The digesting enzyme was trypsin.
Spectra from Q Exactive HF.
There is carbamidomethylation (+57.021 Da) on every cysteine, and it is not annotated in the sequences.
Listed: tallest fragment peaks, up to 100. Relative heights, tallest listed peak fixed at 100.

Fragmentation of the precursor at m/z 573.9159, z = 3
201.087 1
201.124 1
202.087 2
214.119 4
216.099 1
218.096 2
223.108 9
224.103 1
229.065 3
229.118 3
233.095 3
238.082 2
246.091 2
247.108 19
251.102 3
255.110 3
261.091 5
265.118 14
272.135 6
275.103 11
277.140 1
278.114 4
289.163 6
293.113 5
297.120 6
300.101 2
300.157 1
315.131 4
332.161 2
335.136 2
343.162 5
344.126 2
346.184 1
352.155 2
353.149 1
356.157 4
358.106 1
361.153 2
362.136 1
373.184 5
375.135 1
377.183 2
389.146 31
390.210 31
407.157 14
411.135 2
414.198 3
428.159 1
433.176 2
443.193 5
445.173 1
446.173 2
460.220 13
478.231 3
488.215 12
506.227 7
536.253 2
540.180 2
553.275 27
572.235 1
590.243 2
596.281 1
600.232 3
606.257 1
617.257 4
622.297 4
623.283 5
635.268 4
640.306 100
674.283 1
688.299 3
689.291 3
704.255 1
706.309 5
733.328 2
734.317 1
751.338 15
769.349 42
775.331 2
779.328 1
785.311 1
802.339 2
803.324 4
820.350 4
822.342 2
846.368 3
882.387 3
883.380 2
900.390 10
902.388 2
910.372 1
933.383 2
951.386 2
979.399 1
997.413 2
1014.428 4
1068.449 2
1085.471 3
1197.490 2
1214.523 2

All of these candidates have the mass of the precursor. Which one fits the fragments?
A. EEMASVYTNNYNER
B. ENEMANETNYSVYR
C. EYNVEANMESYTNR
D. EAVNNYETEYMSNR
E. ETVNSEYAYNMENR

Candidate C. For the b and y ions, the match counts are 0 for A, 0 for B, 17 for C, 6 for D and 1 for E.

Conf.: 0.99
What each peak is: 201.087 int. EA, 201.124 int. VE-CO, 214.119 int. NV, 216.099 int. TN, 218.096 int. NM-CO, 223.108 int. SY-CO, 229.118 int. VE, 233.095 int. ME-CO, 246.091 int. NM, 251.102 int. SY, 261.091 int. ME, 265.118 a2+, 272.135 y2-NH3+, 275.103 b2-H2O+, 277.140 y4++, 278.114 int. YN, 289.163 y2+, 293.113 b2+, 297.120 int. EAN-H2O, 300.157 int. VEA, 315.131 int. EAN, 343.162 int. NVE, 373.184 y3-NH3+, 375.135 int. NME, 377.183 int. YNV, 389.146 b3-H2O+, 390.210 y3+, 407.157 b3+, 414.198 int. NVEA, 446.173 int. EANM, 478.231 a4+, 488.215 b4-H2O+, 506.227 b4+, 536.253 y4-NH3+, 553.275 y4+, 617.257 b5-H2O+, 622.297 y5-H2O+, 623.283 y5-NH3+, 635.268 b5+, 640.306 y5+, 688.299 b6-H2O+, 706.309 b6+, 751.338 y6-H2O+, 769.349 y6+, 802.339 b7-H2O+, 803.324 b7-NH3+, 820.350 b7+, 882.387 y7-H2O+, 900.390 y7+, 933.383 b8-H2O+, 951.386 b8+, 997.413 y8-NH3+, 1014.428 y8+, 1068.449 y9-NH3+, 1085.471 y9+, 1197.490 y10-NH3+, 1214.523 y10+